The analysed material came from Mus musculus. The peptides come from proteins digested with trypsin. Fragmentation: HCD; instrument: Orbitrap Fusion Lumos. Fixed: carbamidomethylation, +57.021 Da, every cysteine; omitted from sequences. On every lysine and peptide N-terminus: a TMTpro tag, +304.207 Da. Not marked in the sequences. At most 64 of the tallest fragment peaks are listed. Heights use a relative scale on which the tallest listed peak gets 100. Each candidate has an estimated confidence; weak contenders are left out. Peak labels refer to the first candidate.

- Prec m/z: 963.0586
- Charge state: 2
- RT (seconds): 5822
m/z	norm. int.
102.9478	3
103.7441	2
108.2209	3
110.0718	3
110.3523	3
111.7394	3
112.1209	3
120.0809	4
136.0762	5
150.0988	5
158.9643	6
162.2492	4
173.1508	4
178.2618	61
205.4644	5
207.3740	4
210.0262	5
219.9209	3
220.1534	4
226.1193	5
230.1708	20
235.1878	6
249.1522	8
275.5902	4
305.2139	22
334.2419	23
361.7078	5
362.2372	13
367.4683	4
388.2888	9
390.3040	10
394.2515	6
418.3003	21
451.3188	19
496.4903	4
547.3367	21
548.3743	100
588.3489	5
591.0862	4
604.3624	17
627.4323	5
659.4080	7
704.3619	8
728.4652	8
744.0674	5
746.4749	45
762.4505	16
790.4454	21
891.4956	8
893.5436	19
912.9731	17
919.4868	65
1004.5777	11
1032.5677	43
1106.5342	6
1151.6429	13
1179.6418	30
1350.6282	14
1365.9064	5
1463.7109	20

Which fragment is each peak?
| m/z | ion |
|---|---|
| 451.3188 | y1 +K |
| 548.3743 | y2 +P |
| 746.4749 | y4 +PT |
| 893.5436 | y5 +F |
| 418.3003 | b1 +L |
| 547.3367 | b2 +E |
| 604.3624 | b3 +G |
| 790.4454 | b4 +W |
| 919.4868 | b5 +E |
| 1032.5677 | b6 +L |
| 1179.6418 | b7 +F |
| 728.4652 | y4-18 |
| 390.3040 | a1 |
| 762.4505 | a4 |
| 891.4956 | a5 |
| 1004.5777 | a6 |
| 1151.6429 | a7 |
| 120.0809 | F immonium |
| 305.2139 | intact tag |

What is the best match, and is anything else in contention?
1. LEGWELFPTPK (prob. 99%)